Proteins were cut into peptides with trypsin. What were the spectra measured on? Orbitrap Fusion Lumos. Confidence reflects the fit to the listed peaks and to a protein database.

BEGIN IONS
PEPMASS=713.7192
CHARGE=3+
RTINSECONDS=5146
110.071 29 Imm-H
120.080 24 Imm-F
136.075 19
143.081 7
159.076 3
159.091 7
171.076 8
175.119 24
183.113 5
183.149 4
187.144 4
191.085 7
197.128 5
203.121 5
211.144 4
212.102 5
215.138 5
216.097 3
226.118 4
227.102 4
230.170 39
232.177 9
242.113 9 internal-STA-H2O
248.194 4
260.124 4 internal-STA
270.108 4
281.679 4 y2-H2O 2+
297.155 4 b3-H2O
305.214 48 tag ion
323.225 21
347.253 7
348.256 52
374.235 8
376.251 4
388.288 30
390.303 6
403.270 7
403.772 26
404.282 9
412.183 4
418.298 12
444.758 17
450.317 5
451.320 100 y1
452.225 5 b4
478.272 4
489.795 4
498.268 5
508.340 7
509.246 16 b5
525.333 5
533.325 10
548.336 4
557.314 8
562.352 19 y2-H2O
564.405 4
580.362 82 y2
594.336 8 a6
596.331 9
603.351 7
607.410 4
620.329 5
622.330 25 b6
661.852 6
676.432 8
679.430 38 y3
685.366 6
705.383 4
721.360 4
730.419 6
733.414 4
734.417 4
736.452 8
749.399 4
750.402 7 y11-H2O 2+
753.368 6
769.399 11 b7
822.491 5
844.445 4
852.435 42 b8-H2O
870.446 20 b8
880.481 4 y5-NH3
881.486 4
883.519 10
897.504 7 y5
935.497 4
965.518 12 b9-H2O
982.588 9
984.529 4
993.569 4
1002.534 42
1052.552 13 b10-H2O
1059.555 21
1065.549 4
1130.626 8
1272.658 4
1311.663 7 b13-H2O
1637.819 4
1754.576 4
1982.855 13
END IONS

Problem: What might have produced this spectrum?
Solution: VNTHGIFTISTASMVEK(+304.21) [firm]